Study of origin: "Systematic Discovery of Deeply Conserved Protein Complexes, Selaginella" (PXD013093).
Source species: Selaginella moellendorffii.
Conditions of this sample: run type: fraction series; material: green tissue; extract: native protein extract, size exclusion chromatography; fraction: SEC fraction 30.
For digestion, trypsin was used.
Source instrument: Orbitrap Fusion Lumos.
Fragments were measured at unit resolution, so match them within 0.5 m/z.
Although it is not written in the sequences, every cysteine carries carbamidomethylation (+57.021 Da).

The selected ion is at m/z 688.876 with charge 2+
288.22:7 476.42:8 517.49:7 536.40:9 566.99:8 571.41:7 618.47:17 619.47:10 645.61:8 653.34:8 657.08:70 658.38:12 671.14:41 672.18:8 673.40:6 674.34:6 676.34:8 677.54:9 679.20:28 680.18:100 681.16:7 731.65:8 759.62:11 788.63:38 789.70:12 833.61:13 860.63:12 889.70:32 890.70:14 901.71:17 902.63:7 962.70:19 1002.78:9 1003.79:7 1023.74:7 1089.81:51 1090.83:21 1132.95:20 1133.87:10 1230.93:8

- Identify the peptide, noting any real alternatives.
  WTSLTGLTEQIK (prob. 99%)

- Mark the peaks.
  precursor-H2O(2+) 680.18
y10 1089.81
y7 788.63
y8 889.70
y10 13C 1090.83
y5 618.47
y8 13C 890.70
b8 860.63
y7 13C 789.70
b7 759.62
y9 1002.78
b11 1230.93
b5-H2O 571.41
y4 517.49
b2 288.22
y9 13C 1003.79

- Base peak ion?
  The annotation at m/z 680.18 is precursor-H2O(2+), which stands for the whole peptide after loss of water.